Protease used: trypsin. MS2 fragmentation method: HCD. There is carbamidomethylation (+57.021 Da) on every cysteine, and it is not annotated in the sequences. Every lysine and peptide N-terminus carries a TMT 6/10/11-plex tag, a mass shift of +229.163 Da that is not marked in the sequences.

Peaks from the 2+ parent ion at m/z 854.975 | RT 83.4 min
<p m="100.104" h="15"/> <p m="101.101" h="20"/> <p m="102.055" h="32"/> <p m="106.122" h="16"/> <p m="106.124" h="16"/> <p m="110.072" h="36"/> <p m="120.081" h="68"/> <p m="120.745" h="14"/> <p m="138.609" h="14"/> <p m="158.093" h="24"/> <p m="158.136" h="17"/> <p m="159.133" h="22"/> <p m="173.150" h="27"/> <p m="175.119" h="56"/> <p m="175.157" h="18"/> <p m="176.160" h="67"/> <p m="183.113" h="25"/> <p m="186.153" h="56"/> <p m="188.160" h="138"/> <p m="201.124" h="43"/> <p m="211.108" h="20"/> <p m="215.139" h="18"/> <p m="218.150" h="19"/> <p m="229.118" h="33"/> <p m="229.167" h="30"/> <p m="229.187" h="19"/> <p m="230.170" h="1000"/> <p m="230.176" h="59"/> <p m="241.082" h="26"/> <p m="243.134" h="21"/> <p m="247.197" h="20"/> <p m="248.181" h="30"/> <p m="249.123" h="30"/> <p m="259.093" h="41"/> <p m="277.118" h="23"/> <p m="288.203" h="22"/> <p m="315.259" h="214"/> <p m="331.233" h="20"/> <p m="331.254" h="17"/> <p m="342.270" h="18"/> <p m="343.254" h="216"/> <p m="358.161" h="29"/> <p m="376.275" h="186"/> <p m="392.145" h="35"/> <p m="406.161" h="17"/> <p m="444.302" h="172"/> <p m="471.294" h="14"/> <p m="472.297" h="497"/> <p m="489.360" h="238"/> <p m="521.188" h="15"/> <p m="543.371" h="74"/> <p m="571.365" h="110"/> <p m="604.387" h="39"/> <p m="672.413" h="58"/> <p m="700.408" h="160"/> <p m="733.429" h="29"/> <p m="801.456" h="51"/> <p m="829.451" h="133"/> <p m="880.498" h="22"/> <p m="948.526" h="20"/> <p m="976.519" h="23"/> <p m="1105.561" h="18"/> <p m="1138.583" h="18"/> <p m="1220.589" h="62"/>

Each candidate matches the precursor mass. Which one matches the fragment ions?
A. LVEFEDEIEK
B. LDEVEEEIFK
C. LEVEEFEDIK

C
Matching the b and y ions to the spectrum gives 4 for A, 2 for B and 14 for C.

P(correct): 99%
Fragment assignments: 102.055 [E immonium]; 120.081 [F immonium]; 201.124 [internal-EV-CO]; 211.108 [internal-EV-H2O]; 229.118 [internal-EV]; 230.170 [tag ion]; 241.082 [internal-EE-H2O]; 249.123 [internal-EF-CO]; 259.093 [internal-EE]; 277.118 [internal-EF]; 315.259 [a1+]; 343.254 [b1+]; 358.161 [internal-EVE]; 376.275 [y1+]; 392.145 [internal-FED]; 406.161 [internal-EEF]; 444.302 [a2+]; 472.297 [b2+]; 489.360 [y2+]; 521.188 [internal-EFED]; 543.371 [a3+]; 571.365 [b3+]; 604.387 [y3+]; 672.413 [a4+]; 700.408 [b4+]; 733.429 [y4+]; 801.456 [a5+]; 829.451 [b5+]; 880.498 [y5+]; 948.526 [a6+]; 976.519 [b6+]; 1105.561 [b7+]; 1138.583 [y7+]; 1220.589 [b8+]